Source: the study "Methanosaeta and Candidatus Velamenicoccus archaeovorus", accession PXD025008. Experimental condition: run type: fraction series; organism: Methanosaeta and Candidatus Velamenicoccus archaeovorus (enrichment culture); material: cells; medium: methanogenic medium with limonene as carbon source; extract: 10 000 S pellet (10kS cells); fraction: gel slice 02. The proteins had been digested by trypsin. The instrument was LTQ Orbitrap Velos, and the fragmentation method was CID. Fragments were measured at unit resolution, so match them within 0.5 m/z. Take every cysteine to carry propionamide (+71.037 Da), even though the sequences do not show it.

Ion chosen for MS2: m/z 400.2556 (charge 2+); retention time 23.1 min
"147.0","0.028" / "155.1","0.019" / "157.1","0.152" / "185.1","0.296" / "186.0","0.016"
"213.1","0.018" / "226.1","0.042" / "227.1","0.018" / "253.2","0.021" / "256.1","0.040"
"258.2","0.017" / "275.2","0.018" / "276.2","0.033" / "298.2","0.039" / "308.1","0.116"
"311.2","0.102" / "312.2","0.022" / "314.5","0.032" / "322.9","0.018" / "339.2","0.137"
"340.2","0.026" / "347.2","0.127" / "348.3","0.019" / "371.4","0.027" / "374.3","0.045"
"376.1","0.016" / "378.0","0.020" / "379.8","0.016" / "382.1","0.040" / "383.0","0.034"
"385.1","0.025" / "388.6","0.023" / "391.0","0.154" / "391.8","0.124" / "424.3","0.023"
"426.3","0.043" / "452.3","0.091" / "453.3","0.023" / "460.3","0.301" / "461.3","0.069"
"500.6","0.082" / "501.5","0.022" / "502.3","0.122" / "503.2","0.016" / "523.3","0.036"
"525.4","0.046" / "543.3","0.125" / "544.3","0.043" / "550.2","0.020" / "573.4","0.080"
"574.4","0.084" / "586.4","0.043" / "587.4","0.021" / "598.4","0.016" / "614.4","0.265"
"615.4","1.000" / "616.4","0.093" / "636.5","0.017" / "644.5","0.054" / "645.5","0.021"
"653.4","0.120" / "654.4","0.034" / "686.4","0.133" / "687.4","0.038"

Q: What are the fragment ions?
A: 147.0 -> y1 +K; 275.2 -> y2 +Q; 374.3 -> y3 +V; 502.3 -> y4 +Q; 615.4 -> y5 +L; 308.1 -> y5++; 686.4 -> y6 +A; 185.1 -> b2 +LA; 298.2 -> b3 +L; 426.3 -> b4 +Q; 525.4 -> b5 +V; 653.4 -> b6 +Q; 157.1 -> a2; 503.2 -> y4 isotope; 616.4 -> y5 isotope; 654.4 -> b6 isotope; 687.4 -> y6 isotope

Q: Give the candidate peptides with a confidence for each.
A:
  LALQVQK: 99%

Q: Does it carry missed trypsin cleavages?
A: Zero.

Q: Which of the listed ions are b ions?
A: b2, b3, b4, b5 and b6.

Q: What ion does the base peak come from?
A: What appears at m/z 615.4 is y5, namely the last 5 residues (LQVQK), charge 1+.

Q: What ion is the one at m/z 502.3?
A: m/z 502.3 is labelled y4, which refers to the last 4 residues (QVQK), charge 1+.